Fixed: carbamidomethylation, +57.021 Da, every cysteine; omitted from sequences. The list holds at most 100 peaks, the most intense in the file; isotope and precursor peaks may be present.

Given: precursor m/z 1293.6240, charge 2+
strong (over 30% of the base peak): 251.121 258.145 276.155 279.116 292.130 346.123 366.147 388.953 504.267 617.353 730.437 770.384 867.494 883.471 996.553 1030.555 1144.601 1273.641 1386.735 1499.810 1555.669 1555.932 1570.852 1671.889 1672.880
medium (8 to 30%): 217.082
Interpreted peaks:
276.155 y2
504.267 y4
617.353 y5
730.437 y6
867.494 y7
1030.555 y8
1144.601 y9
1273.641 y10
1386.735 y11
1499.810 y12
1570.852 y13
1671.889 y14
279.116 b2
366.147 b3
258.145 y2-H2O
251.121 a2
217.082 int(SE)
292.130 int(YQ)
346.123 int(SEE)
1672.880 y14 M+1
Top candidate: MFSEEYQTALLENYHLILDEK (0.99)
Mods: none
Elemental formula: C117H176N26O38S
Calculated monoisotopic mass: 2585.2360 Da
Precursor mass error: -1.0 ppm
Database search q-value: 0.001
Neutral mass: 2585.233 Da
Residues the ladder does not order: M1-F2, E4-Q7, L18-D19, E20-K21

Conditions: The material is from Rattus norvegicus. Conditions of this sample: method: nanoLC-MS/MS, data-dependent acquisition, label-free. Enzyme used for proteolysis: trypsin.